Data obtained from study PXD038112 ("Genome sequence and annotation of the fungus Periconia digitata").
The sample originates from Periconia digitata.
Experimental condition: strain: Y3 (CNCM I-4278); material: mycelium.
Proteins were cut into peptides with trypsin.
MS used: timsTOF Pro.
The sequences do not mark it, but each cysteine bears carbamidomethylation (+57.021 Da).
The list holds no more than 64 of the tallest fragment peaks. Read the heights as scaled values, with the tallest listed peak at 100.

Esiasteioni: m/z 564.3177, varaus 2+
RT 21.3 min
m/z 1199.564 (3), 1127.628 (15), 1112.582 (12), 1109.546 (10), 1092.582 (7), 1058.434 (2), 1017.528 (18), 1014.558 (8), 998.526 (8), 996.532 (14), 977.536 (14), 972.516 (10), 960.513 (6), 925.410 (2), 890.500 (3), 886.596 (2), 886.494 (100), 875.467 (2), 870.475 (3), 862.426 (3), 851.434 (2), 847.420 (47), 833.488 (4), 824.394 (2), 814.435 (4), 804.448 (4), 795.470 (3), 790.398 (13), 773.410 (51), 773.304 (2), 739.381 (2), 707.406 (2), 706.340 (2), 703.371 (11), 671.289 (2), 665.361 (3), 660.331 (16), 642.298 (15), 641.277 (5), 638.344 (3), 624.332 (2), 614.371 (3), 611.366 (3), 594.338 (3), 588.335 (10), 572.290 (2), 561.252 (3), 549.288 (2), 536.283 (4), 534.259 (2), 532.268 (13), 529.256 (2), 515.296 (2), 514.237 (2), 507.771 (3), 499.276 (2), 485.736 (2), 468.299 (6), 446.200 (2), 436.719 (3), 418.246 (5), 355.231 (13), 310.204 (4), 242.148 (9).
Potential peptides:
* LQLLQQAADK, 0.99
Chemical formula: C49H86N14O16 | Mass error: -12.2 ppm | Share of listed intensity explained: 46% | Bond coverage: 6 of 9 | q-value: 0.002 | Protein match: CN hydrolase domain-containing protein (PDIGIT_LOCUS1700, A0A9W4U4I1) | Residues: 38-47 | Neutral mass: 1126.621 Da | Termini: one end was not made by the enzyme | Order not shown by the fragments: Q6-A7, A8-K10
Assigned peaks: y8 = 886.494, y7 = 773.410, y6 = 660.331, precursor = 1127.628, y9-18 = 996.532, b3 = 355.231, y5 = 532.268, b2 = 242.148, y9 = 1014.558, b7 = 795.470, b6-17 = 707.406